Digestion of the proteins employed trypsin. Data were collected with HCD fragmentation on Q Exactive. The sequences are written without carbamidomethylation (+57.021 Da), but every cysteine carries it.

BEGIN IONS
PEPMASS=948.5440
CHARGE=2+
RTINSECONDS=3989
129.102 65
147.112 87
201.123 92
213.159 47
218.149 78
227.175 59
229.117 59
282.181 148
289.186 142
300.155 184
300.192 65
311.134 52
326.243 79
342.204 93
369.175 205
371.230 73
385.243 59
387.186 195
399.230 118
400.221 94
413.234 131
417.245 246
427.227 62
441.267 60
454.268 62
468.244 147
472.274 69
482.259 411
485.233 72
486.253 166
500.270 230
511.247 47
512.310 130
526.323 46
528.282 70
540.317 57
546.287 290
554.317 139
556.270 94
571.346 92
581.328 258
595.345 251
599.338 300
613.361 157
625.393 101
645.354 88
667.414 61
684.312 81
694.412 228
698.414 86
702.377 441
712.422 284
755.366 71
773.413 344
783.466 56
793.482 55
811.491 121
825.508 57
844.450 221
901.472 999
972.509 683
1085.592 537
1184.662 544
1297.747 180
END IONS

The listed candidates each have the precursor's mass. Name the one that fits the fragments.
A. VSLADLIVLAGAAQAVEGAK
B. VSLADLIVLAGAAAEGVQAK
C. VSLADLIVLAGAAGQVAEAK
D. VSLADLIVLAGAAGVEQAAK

Best fit: D
b and y ions matched to peaks: 16 for A, 16 for B, 17 for C and 20 for D.

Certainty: 99%
Matched peaks: 147.11 y1, 218.15 y2, 289.19 y3, 417.25 y4, 546.29 y5, 645.35 y6, 702.38 y7, 773.41 y8, 844.45 y9, 901.47 y10, 972.51 y11, 1085.59 y12, 1184.66 y13, 1297.75 y14, 300.19 b3, 371.23 b4, 486.25 b5, 599.34 b6, 712.42 b7, 811.49 b8, 129.10 y1-H2O, 201.12 y2-NH3, 400.22 y4-NH3, 528.28 y5-H2O, 282.18 b3-H2O, 468.24 b5-H2O, 581.33 b6-H2O, 694.41 b7-H2O, 793.48 b8-H2O, 571.35 a6, 213.16 int IV, 227.18 int LI, 229.12 int DL, 300.16 int LAD, 326.24 int LIV, 342.20 int DLI, 387.19 int SLAD, 441.27 int DLIV